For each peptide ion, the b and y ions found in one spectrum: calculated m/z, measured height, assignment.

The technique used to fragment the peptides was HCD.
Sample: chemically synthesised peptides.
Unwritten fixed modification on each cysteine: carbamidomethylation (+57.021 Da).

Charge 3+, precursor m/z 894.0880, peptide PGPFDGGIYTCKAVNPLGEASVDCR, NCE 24
335.150; 4 <y2>
514.230; 3 <b5>
552.261; 2 <y10 2+>
682.819; 1 <b13 2+>
732.353; 3 <b14 2+>
741.357; 2 <b8>
789.375; 2 <b15 2+>
894.443; 100 <b17 2+>
970.454; 1 <y17 2+>
1084.017; 4 <y20 2+>
1103.515; 5 <y10>
1173.557; 2 <b23 2+>
1217.558; 3 <y11>

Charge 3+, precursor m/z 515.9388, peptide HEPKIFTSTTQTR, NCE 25
175.119; 2 <y1>
246.632; 2 <b4 2+>
267.109; 60 <b2>
276.167; 5 <y2>
303.174; 9 <b5 2+>
347.180; 1 <y6 2+>
376.708; 29 <b6 2+>
397.704; 5 <y7 2+>
404.225; 12 <y3>
427.232; 13 <b7 2+>
470.748; 10 <b8 2+>
471.238; 12 <y8 2+>
492.257; 14 <b4>
505.273; 31 <y4>
521.272; 5 <b9 2+>
527.780; 2 <y9 2+>
571.796; 1 <b10 2+>
591.828; 4 <y10 2+>
605.341; 11 <b5>
606.321; 40 <y5>
640.354; 100 <y11 2+>
693.353; 80 <y6>
704.875; 14 <y12 2+>
752.409; 5 <b6>
794.400; 66 <y7>
941.469; 28 <y8>
1054.553; 7 <y9>

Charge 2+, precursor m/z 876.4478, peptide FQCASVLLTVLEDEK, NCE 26
147.113; 4 <y1>
276.134; 100 <b2>
391.182; 13 <y3>
436.165; 46 <b3>
507.202; 16 <b4>
520.225; 22 <y4>
594.234; 9 <b5>
633.309; 36 <y5>
693.302; 13 <b6>
732.377; 25 <y6>
802.914; 7 <y14 2+>
806.387; 10 <b7>
833.425; 61 <y7>
919.471; 10 <b8>
946.509; 66 <y8>
1020.518; 4 <b9>
1059.593; 86 <y9>
1158.662; 33 <y10>
1245.694; 63 <y11>
1316.731; 43 <y12>
1476.740; 71 <b13>

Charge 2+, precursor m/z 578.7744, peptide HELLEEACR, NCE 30
175.119; 26 <y1>
267.109; 59 <b2>
380.193; 14 <b3>
406.187; 8 <y3>
493.277; 6 <b4>
535.229; 15 <y4>
664.272; 22 <y5>
751.362; 4 <b6>
777.356; 37 <y6>
890.440; 100 <y7>
1019.483; 63 <y8>

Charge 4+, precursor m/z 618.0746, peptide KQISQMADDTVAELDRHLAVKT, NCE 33
120.066; 26 <y1>
248.160; 43 <y2>
257.161; 9 <b2>
293.171; 4 <b5 2+>
347.229; 11 <y3>
358.692; 3 <b6 2+>
370.245; 23 <b3>
418.266; 9 <y4>
457.277; 13 <b4>
523.286; 4 <y14 3+>
526.814; 8 <y9 2+>
531.350; 4 <y5>
559.761; 13 <b10 2+>
585.336; 100 <b5>
591.336; 18 <y10 2+>
626.854; 73 <y11 2+>
676.388; 37 <y12 2+>
716.376; 59 <b6>
726.912; 25 <y13 2+>
784.426; 28 <y14 2+>
787.413; 11 <b7>
824.510; 8 <y7>
841.939; 63 <y15 2+>
877.458; 37 <y16 2+>
902.440; 8 <b8>
939.537; 4 <y8>
942.978; 21 <y17 2+>
1017.467; 8 <b9>
1118.515; 9 <b10>
1252.701; 6 <y11>

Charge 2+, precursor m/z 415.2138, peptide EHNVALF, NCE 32
166.086; 100 <y1>
267.109; 37 <b2>
279.170; 10 <y2>
381.152; 48 <b3>
480.220; 45 <b4>
551.257; 49 <b5>
664.341; 7 <b6>

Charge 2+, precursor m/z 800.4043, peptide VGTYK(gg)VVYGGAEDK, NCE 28
147.113; 6 <y1>
157.097; 3 <b2>
258.145; 12 <b3>
262.140; 17 <y2>
391.182; 8 <y3>
421.208; 4 <b4>
462.219; 6 <y4>
519.241; 11 <y5>
576.262; 57 <y6>
590.304; 14 <y10 2+>
663.346; 38 <b5>
671.836; 34 <y11 2+>
722.359; 19 <y12 2+>
739.326; 84 <y7>
750.870; 17 <y13 2+>
762.414; 35 <b6>
838.394; 89 <y8>
861.483; 24 <b7>
937.463; 100 <y9>
1024.546; 14 <b8>
1081.568; 4 <b9>
1138.589; 2 <b10>
1179.600; 41 <y10>
1209.626; 3 <b11>
1338.669; 4 <b12>
1342.664; 9 <y11>
1443.711; 2 <y12>
1453.696; 2 <b13>
1500.733; 2 <y13>

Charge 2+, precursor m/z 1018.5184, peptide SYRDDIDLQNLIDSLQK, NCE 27
275.171; 25 <y2>
475.287; 100 <y4>
590.314; 50 <y5>
637.258; 50 <b5>
667.323; 25 <b11 2+>
865.369; 75 <b7>
1106.511; 25 <b9>
1171.668; 50 <y10>
1333.638; 50 <b11>
1446.722; 50 <b12>
1561.749; 75 <b13>
1761.865; 25 <b15>

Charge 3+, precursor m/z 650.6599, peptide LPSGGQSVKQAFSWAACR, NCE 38
175.119; 27 <y1>
211.144; 19 <b2>
298.176; 3 <b3>
332.155; 1 <y5 2+>
335.150; 8 <y2>
355.198; 1 <b4>
406.187; 30 <y3>
477.224; 57 <y4>
540.278; 6 <b6>
612.801; 10 <y10 2+>
627.310; 4 <b7>
644.338; 1 <b13 2+>
662.335; 2 <y11 2+>
663.303; 52 <y5>
726.378; 5 <b8>
750.335; 100 <y6>
798.391; 2 <y14 2+>
826.902; 9 <y15 2+>
870.418; 22 <y16 2+>
897.404; 71 <y7>
918.944; 11 <y17 2+>
968.441; 83 <y8>
1096.499; 60 <y9>
1224.594; 38 <y10>
1323.663; 8 <y11>
1410.695; 8 <y12>

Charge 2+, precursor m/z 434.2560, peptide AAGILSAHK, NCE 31
143.081; 39 <b2>
147.113; 9 <y1>
200.103; 30 <b3>
284.172; 37 <y2>
313.187; 12 <b4>
355.209; 14 <y3>
363.219; 16 <y7 2+>
398.737; 18 <y8 2+>
442.241; 43 <y4>
555.325; 100 <y5>
668.409; 11 <y6>
725.430; 86 <y7>
796.468; 17 <y8>